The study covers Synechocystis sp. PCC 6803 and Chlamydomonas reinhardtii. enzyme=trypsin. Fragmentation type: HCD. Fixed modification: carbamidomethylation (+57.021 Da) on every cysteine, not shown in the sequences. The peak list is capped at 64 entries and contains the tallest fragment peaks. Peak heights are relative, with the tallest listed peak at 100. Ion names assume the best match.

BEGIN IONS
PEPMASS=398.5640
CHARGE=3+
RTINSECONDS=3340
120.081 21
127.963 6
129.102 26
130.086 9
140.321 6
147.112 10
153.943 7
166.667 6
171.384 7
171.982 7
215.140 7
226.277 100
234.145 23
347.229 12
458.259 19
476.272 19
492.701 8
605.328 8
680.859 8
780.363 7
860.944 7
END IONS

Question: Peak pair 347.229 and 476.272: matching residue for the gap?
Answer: Observed 129.043, residue mass 129.043, matched to glutamate (E).

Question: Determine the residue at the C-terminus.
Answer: K = lysine.

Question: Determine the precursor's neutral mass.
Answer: That works out to 1192.670 Da: (m/z − 1.00728) × 3.

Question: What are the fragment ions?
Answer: y1 +K 147.112, y2 +S 234.145, y3 +L 347.229, y4 +E 476.272, b4 458.259, b5 +F 605.328, y1-H2O 129.102, y1-NH3 130.086, immonium F 120.081

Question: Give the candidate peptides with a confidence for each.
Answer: LKESFIELSK 0.99